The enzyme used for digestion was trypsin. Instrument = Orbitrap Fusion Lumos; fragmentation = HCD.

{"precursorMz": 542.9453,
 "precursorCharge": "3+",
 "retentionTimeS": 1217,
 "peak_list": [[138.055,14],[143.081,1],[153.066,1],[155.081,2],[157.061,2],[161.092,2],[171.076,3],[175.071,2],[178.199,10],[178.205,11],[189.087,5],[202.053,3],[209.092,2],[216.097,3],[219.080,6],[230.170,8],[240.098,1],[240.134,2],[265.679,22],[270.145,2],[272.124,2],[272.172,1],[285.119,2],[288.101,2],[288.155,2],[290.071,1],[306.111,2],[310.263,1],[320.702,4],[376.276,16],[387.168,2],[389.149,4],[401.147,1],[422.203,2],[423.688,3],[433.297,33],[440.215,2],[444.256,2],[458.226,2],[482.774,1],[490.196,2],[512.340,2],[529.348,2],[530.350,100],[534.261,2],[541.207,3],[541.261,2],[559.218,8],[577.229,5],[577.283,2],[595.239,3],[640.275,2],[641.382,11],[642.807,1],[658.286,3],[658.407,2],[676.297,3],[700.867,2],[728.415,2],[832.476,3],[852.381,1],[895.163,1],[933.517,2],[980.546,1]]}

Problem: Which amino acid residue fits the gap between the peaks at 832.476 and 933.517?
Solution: Here the gap is 101.041, a match for threonine (T) with its residue mass of 101.048.

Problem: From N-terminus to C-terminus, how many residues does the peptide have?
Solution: Number of residues: 14.

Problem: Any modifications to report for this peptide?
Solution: Yes, the peptide is modified: oxidation on M2 and a TMT 6/10/11-plex tag on K14.

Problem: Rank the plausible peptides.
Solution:
1. AM[Oxidation]STTSVTSSQPGK[TMT6plex] (confidence 99%)

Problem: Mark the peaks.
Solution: {"b2-CH4SO": 155.08, "SS-H2O internal": 157.06, "ST-CO internal": 161.09, "ST-H2O internal": 171.08, "SS internal": 175.07, "ST internal": 189.09, "SQ internal": 216.10, "b2": 219.08, "tag ion": 230.17, "y3^2": 265.68, "TSV-H2O internal": 270.15, "b3-H2O": 288.10, "TSV internal": 288.16, "b3": 306.11, "y1": 376.28, "b4-H2O": 389.15, "y2": 433.30, "b5-H2O": 490.20, "y3-H2O": 512.34, "y3": 530.35, "b6-H2O": 577.23, "b6": 595.24, "y4-NH3": 641.38, "y4": 658.41, "b7-H2O": 676.30, "y5-NH3": 728.42, "y6": 832.48, "y7": 933.52}

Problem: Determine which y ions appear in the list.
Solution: y1, y2, y3, y4, y6 and y7.

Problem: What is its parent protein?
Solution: Drebrin-like protein (Dbnl, Q62418), residues 275 to 288.

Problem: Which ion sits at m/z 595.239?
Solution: Ion: b6. m/z: 595.239. Corresponds to the first 6 residues (AMSTTS), charge 1+.